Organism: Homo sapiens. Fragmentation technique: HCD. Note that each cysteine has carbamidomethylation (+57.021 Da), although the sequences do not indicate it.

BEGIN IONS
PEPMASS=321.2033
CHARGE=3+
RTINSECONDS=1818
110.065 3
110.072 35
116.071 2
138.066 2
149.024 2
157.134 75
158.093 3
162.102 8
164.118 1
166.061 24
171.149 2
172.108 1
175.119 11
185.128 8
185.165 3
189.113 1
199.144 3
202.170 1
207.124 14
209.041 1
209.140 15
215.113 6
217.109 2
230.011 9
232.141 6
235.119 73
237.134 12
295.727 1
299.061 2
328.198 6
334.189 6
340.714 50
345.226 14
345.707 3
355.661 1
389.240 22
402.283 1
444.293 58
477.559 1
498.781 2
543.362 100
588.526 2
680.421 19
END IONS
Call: AIPHVVLGR, secure, 99%
PTMs: none | Formula: C44H76N14O10 | Monoisotopic mass: 960.5869 Da | Share of listed intensity explained: 88% | Cleavages seen: 7 of 8 | Source protein: Oxidative stress-induced growth inhibitor 1 (OSGIN1, Q9UJX0) | Measured neutral mass: 960.588 Da
Assignments: 175.119 is y1, 232.141 is y2, 345.226 is y3, 444.293 is y4, 543.362 is y5, 680.421 is y6, 340.714 is y6(2+), 389.240 is y7(2+), 185.128 is b2, 158.093 is y1-NH3, 215.113 is y2-NH3, 328.198 is y3-NH3, 157.134 is a2, 171.149 is int(VV-CO), 199.144 is int(VV), 207.124 is int(PH-CO), 209.140 is int(HV-CO), 235.119 is int(PH), 237.134 is int(HV), 334.189 is int(PHV), 110.072 is immonium H